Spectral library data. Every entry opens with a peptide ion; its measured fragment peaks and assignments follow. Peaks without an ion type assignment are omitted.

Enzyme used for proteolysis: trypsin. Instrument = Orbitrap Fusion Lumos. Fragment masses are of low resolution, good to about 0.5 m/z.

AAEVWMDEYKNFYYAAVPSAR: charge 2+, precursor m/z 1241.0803
115.1(10) a2
143.0(57) b2
159.1(27) Imm-W
175.1(23) y1
246.1(14) y2
272.1(91) b3
371.1(53) b4
372.1(19) b4+i
413.2(27) y4-17
430.2(100) y4
431.2(31) y4+i
512.3(11) y5-17
529.2(18) y5
539.2(12) b5-18
557.2(16) b5
600.3(11) y6
671.3(29) y7
688.3(14) b6
834.3(14) y8
997.5(10) y9
Certainty: 0.99